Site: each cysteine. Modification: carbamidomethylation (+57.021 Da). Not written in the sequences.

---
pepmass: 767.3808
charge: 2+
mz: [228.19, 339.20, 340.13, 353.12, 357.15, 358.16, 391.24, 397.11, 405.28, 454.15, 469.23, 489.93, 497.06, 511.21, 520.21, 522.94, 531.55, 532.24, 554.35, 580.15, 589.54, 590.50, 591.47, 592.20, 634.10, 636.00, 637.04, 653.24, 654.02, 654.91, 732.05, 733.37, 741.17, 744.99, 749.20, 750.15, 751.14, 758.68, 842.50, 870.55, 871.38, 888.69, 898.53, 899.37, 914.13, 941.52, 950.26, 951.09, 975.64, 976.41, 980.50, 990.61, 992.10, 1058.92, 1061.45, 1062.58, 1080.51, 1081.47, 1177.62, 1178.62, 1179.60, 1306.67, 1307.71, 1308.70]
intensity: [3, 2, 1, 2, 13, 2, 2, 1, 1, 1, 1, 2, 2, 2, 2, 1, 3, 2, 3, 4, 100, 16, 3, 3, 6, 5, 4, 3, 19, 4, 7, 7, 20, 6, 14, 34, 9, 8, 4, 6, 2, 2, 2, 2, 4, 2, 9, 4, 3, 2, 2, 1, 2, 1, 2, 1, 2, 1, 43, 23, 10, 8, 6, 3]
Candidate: NIEPPLTSQYS(fo)TR (0.50); else NIEPPLTSQYST(fo)R (0.35); else NIEPPLT(fo)SQYSTR (0.05)
Protein: SWI/SNF complex subunit SWI3 (SWI3, P32591)
Protein's organism: Saccharomyces cerevisiae
Observed mass: 1532.747 Da
Fragment annotation for the first candidate:
228.19,b2
357.15,b3
358.16,b3 M+1
391.24,y3
554.35,y4
589.54,y10(2+)
654.02,y11(2+)
870.55,y7
871.38,y7 M+1
1177.62,y10
1178.62,y10 M+1
1306.67,y11
1307.71,y11 M+1

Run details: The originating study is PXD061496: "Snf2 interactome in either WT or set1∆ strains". Sample origin: Saccharomyces cerevisiae. Recorded for this sample: material: Snf2-GFP affinity purification; extract: GFP nanobody pull-down, in-gel trypsin digest. Proteins were subjected to digestion with trypsin. The instrument in this experiment was Orbitrap Fusion. Fragment tolerance: 0.5 m/z.